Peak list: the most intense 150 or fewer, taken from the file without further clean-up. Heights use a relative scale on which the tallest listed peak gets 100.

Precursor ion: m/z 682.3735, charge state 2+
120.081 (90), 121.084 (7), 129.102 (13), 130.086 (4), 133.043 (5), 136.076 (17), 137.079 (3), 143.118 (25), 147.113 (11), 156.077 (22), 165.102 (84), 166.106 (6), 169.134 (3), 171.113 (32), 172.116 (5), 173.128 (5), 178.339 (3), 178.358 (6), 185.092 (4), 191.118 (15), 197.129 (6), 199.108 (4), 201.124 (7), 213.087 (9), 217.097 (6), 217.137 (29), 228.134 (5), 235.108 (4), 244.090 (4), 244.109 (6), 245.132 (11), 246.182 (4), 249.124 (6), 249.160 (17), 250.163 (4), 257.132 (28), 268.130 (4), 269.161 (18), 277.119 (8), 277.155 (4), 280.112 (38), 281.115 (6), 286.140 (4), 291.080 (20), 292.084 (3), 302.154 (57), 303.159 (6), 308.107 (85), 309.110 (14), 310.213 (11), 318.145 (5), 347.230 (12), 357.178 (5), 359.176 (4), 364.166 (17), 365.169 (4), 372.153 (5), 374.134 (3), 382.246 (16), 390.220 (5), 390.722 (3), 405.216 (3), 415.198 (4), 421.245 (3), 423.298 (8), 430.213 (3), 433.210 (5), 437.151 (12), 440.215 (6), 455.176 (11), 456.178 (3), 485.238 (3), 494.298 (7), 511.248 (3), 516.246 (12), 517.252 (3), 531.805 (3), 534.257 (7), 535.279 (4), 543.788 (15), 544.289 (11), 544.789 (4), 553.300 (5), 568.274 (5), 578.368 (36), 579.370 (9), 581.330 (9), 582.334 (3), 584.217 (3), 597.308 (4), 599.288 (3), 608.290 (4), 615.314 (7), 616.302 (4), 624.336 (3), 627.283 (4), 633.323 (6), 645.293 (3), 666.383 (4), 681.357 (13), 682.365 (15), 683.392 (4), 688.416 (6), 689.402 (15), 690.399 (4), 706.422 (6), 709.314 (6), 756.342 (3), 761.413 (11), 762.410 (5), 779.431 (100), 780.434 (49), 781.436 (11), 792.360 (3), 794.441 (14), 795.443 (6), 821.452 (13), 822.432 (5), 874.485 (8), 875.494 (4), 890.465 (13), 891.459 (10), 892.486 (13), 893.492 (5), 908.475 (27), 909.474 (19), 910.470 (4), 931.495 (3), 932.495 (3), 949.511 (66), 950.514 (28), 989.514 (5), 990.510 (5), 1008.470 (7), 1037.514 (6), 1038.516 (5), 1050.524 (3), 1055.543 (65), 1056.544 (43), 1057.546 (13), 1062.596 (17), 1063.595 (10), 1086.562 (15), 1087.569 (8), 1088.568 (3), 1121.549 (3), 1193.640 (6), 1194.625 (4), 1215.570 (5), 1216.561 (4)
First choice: GLMLGVEFVKDR 80%
Neutral mass: 1362.732 Da
Fragment annotation:
* 892.486 = y7
* 949.511 = y8 +G
* 1062.596 = y9 +L
* 531.805 = y9^2
* 1193.640 = y10 +M
* 171.113 = b2 +GL
* 302.154 = b3 +M
* 874.485 = y7-H2O
* 931.495 = y8-H2O
* 143.118 = a2
* 268.130 = internal-GVE-H2O
* 286.140 = internal-GVE
* 433.210 = internal-GVEF
* 120.081 = imm F
* 121.084 = imm F 13C
* 172.116 = b2 13C
* 303.159 = b3 13C
* 875.494 = y7-H2O 13C
* 893.492 = y7 13C
* 932.495 = y8-H2O 13C
* 950.514 = y8 13C
* 1063.595 = y9 13C
Apparently also in the isolation window: FC(+57.02)FEPTSFTVK, charge 2, m/z 681.82; its peaks: y1 147.113, y2 246.182, b2 308.107, y3 347.230, b3 455.176, y4 494.298, y5 581.330, b4 584.217, y7 779.431, y8 908.475, y9 1055.543, y10 1215.570

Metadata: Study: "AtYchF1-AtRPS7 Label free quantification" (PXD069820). Sample organism: Arabidopsis thaliana. Experimental condition: material: whole seedlings; time: 11 days old. The enzyme used for digestion was trypsin. Fragmentation was carried out by HCD, with Orbitrap Fusion Lumos as the instrument.